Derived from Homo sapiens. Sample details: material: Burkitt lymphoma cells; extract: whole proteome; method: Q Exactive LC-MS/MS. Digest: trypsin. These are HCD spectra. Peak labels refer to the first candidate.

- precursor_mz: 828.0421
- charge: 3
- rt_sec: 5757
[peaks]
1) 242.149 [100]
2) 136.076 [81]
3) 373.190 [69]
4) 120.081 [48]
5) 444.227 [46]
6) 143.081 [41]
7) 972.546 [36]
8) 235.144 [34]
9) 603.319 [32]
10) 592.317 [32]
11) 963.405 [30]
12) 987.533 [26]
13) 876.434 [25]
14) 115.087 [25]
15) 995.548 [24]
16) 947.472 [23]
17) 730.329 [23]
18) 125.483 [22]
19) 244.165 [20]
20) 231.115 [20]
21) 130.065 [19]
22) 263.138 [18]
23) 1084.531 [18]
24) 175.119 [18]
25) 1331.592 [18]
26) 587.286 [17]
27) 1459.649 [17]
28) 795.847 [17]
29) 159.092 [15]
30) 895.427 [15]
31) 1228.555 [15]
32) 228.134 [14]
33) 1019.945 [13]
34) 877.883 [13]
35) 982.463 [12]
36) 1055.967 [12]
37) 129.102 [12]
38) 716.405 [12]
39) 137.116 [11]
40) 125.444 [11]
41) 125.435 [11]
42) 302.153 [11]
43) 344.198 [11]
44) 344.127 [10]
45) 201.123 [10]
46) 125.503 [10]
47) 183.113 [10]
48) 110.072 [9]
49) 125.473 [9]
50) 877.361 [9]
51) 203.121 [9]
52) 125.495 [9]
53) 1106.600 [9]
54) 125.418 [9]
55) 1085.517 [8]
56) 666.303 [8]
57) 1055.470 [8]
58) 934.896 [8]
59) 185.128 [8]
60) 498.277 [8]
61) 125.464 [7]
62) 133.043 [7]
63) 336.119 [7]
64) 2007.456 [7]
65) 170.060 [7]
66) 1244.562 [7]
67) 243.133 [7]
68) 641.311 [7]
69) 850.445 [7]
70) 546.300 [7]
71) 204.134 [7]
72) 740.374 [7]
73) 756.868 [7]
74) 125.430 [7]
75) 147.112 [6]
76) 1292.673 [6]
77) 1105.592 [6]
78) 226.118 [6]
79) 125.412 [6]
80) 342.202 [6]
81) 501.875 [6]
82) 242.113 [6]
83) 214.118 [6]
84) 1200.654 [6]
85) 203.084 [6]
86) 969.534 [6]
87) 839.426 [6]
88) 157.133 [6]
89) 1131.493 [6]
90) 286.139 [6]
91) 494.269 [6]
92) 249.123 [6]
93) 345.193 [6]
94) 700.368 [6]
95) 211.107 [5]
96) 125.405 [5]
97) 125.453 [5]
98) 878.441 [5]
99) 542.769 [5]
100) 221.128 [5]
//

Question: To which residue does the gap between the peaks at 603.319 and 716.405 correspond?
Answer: The gap amounts to 113.086; the matching residue is leucine or isoleucine (L/I) at residue mass 113.084.

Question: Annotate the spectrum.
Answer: 242.149 -> b2; 136.076 -> imm. Y; 373.190 -> b3; 444.227 -> b4; 143.081 -> b1; 603.319 -> y6; 963.405 -> y18(2+); 876.434 -> y8; 115.087 -> a1; 947.472 -> y9; 730.329 -> y14(2+); 231.115 -> int. VM; 1084.531 -> y10; 175.119 -> y1; 1331.592 -> y12; 1459.649 -> y14; 795.847 -> y15(2+); 228.134 -> int. IGG; 1019.945 -> y19(2+); 1055.967 -> y20(2+)+i; 716.405 -> y7; 302.153 -> int. VMA; 110.072 -> imm. H; 203.121 -> int. VM-28; 666.303 -> y12(2+); 1055.470 -> y20(2+); 934.896 -> y17(2+); 185.128 -> int. AL; 133.043 -> imm. C(cam); 336.119 -> int. GDY; 1244.562 -> y11; 546.300 -> y5; 214.118 -> int. NV; 203.084 -> int. MA; 157.133 -> int. AL-28; 286.139 -> int. LGD; 345.193 -> a3; 542.769 -> y10(2+)

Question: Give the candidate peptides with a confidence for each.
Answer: [+43.0058]-VVMALGDYMGASC[+57.0215]HAC[+57.0215]IGGTNVR
Confidence in the match: 0.99
Runners-up: none close

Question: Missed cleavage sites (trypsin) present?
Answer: No.

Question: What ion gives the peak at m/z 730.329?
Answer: The peak at m/z 730.329 is y14(2+): the last 14 residues (GASCHACIGGTNVR), charge 2+.